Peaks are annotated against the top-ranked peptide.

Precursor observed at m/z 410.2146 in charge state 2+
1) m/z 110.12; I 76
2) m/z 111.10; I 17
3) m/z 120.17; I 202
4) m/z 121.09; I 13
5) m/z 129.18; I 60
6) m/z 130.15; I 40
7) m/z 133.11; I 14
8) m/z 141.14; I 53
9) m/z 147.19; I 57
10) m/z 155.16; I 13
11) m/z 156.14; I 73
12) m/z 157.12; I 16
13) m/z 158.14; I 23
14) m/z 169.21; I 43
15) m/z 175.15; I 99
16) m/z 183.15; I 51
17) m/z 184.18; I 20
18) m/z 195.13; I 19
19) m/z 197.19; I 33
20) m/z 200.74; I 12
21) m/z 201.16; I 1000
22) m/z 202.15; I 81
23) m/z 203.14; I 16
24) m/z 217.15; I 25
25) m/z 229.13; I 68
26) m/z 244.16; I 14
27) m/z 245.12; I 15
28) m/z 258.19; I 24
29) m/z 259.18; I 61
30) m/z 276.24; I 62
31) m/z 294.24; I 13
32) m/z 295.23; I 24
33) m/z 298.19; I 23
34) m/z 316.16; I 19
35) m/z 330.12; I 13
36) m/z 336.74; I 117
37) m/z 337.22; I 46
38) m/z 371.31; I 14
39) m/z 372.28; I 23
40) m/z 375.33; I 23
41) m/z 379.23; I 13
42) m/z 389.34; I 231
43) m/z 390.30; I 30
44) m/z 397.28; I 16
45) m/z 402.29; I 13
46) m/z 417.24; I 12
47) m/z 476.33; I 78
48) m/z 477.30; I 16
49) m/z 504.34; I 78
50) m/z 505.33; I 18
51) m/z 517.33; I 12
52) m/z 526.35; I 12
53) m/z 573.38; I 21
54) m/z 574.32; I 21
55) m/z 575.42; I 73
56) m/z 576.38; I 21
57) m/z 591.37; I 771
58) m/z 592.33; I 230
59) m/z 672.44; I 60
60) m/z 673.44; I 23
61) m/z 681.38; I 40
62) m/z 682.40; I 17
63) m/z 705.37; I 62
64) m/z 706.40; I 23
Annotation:
- 175.15: y1 +R
- 276.24: y2 +T
- 389.34: y3 +L
- 504.34: y4 +D
- 591.37: y5 +S
- 229.13: b2 +DI
- 158.14: y1-NH3
- 258.19: y2-H2O
- 259.18: y2-NH3
- 372.28: y3-NH3
- 573.38: y5-H2O
- 298.19: b3-H2O
- 201.16: a2
- 390.30: y3 M+1
- 505.33: y4 M+1
- 592.33: y5 M+1
Candidates:
1. DISDLTR	99%
Elemental formula: C33H58N10O14 | Theoretical neutral mass: 818.4134 Da | Error: +1.5 ppm | Matched intensity: 61% | Bond coverage: 5 of 6 | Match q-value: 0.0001 | Protein match: Regulatory protein ArsR (Nmar_1628, A9A646) | Position in protein: 516-522 | Neutral mass: 818.415 Da | Order taken from the database: D1-I2

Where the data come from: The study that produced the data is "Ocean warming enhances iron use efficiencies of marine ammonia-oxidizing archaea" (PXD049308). The analysed material came from Nitrosopumilus maritimus SCM1. The sample: strain: SCM1; material: whole cells; medium: trace metal clean medium with 1 mM ammonia. Enzyme: trypsin. MS/MS acquired on Orbitrap Fusion. Fragment tolerance: 0.5 m/z.